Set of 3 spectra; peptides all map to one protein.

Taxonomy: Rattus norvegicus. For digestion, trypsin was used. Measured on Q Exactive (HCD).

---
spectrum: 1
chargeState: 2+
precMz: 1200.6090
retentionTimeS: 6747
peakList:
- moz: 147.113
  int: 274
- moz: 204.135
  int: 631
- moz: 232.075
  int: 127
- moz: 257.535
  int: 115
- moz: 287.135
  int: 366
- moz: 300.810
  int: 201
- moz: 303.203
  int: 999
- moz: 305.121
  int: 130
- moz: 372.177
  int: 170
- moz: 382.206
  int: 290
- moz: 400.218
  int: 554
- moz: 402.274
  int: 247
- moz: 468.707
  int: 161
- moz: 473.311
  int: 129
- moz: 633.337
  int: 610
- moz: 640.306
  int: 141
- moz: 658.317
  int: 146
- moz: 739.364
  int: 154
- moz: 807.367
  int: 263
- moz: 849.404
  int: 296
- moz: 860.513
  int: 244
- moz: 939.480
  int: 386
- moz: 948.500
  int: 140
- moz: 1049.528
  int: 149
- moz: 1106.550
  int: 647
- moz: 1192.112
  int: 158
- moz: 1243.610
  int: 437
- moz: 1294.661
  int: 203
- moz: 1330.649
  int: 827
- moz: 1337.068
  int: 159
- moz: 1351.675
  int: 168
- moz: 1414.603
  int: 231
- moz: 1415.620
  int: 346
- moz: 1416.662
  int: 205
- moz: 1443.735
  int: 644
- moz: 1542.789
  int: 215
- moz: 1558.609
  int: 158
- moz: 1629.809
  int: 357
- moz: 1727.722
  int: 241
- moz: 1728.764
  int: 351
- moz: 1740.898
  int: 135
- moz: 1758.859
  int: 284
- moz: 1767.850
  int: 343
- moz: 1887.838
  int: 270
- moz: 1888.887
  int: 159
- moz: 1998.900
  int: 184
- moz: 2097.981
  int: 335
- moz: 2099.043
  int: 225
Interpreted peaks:
* 147.11 = y1 +K
* 204.14 = y2 +G
* 303.20 = y3 +V
* 402.27 = y4 +V
* 473.31 = y5 +A
* 633.34 = y6 +C(cam)
* 849.40 = y8 +TD
* 948.50 = y9 +V
* 1049.53 = y10 +T
* 1106.55 = y11 +G
* 1243.61 = y12 +H
* 1330.65 = y13 +S
* 1443.74 = y14 +L
* 1542.79 = y15 +V
* 1629.81 = y16 +S
* 1758.86 = y17 +E
* 400.22 = b5
* 1294.66 = b13
* 1351.68 = b14 +G
* 1767.85 = b18
* 2097.98 = b21 +C(cam)AV
* 382.21 = b5-H2O
* 939.48 = b10-H2O
* 1192.11 = parent-NH3^2
* 232.08 = int(C(cam)A)
* 287.14 = int(SAGA)
* 372.18 = int(IEE)
Rank 1: ISAGAIEESVLSHGTVTDC(cam)AVVGK
ID confidence: secure
Competing matches: n/a

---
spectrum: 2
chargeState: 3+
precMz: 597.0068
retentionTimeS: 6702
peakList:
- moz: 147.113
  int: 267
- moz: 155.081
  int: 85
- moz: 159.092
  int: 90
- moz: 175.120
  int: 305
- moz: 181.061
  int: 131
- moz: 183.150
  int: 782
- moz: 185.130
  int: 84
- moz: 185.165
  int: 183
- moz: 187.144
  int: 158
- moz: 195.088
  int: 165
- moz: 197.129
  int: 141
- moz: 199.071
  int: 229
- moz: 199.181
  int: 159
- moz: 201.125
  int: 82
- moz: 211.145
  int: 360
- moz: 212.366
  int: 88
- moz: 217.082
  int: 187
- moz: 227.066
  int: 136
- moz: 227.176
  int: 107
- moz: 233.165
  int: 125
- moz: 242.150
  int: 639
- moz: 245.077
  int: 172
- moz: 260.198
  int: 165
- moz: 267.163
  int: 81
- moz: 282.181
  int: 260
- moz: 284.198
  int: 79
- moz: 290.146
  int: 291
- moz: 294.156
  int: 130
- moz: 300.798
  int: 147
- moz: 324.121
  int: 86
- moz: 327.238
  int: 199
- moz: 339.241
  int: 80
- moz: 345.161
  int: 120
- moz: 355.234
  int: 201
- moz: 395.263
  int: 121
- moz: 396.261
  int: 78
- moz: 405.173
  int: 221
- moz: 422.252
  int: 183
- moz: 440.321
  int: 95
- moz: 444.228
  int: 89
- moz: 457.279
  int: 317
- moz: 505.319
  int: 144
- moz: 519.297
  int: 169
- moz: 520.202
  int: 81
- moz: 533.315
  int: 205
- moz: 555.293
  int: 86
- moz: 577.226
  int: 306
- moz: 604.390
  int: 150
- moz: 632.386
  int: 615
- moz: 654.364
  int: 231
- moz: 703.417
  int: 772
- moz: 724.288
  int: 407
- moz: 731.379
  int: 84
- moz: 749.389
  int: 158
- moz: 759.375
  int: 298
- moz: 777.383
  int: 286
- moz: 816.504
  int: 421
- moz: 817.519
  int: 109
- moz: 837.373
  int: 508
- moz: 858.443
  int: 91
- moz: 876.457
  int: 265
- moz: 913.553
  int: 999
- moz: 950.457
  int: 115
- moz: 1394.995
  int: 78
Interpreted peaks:
* 147.11 = y1 +K
* 260.20 = y2 +L
* 519.30 = y4 +C(cam)V
* 632.39 = y5 +L
* 703.42 = y6 +A
* 816.50 = y7 +L
* 913.55 = y8 +P
* 457.28 = y8^2
* 245.08 = b2 +ED
* 777.38 = b7
* 876.46 = b8 +V
* 227.07 = b2-H2O
* 324.12 = b3-H2O
* 759.38 = b7-H2O
* 858.44 = b8-H2O
* 217.08 = a2
* 749.39 = a7
* 282.18 = int(PLA)
* 294.16 = int(GHV)
* 339.24 = int(PLK)
* 345.16 = int(ALC(cam))
* 395.26 = int(PLAL)
* 396.26 = int(PLKG)
* 422.25 = int(KGHV)
* 444.23 = int(ALC(cam)V)
* 533.32 = int(PLKGH)
* 555.29 = int(PLALC(cam))
* 654.36 = int(PLALC(cam)V)
Rank 1: EDPLKGHVPLALC(cam)VLK
ID confidence: secure
Competing matches: n/a

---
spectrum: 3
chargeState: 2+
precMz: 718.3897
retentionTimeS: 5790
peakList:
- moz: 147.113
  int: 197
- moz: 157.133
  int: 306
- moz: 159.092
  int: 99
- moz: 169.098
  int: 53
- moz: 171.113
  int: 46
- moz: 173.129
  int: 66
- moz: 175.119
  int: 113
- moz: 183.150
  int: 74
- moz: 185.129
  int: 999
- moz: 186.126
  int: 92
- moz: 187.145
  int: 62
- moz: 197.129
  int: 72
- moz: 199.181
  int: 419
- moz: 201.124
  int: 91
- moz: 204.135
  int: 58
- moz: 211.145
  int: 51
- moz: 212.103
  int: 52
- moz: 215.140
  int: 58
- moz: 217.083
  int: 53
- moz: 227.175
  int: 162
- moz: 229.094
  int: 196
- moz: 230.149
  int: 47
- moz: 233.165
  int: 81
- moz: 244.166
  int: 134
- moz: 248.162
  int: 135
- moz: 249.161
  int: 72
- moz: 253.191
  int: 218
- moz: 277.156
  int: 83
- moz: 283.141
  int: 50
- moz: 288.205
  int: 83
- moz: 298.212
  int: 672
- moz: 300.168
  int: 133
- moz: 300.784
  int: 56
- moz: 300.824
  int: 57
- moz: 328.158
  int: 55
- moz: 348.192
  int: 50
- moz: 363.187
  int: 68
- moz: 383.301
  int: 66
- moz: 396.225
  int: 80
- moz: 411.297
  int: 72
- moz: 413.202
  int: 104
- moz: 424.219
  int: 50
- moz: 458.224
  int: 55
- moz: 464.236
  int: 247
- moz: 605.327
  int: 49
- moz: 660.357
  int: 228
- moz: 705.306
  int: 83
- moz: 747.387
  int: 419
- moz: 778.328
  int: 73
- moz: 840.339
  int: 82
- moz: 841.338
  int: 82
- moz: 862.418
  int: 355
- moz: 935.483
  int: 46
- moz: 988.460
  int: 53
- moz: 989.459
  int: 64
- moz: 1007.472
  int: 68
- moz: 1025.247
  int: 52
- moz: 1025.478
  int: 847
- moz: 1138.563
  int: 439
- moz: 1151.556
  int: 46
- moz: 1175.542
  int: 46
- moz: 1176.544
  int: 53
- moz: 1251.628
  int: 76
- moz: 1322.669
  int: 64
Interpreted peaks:
* 147.11 = y1 +K
* 248.16 = y2 +T
* 363.19 = y3 +D
* 464.24 = y4 +T
* 660.36 = y6 +PV
* 747.39 = y7 +S
* 862.42 = y8 +D
* 1025.48 = y9 +Y
* 1138.56 = y10 +I
* 185.13 = b2 +IA
* 298.21 = b3 +I
* 411.30 = b4 +I
* 230.15 = y2-H2O
* 1007.47 = y9-H2O
* 157.13 = a2
* 383.30 = a4
* 173.13 = int(VT-CO)
* 197.13 = int(PV)
* 199.18 = int(II-CO)
* 201.12 = int(VT)
* 217.08 = int(TD)
* 227.18 = int(II)
* 249.16 = int(IY-CO)
* 277.16 = int(IY)
* 413.20 = int(PVTD)
Rank 1: IAIIYDSPVTDTK
ID confidence: secure
Competing matches: n/a

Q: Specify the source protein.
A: Acyl-CoA synthetase short-chain family member 3, mitochondrial (Acss3, A0A0G2K047).

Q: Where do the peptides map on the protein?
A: IAIIYDSPVTDTK (125-137), ISAGAIEESVLSHGTVTDCAVVGK (562-585), EDPLKGHVPLALCVLK (586-601).

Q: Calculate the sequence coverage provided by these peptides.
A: Coverage: 53 of 683 residues, 8%.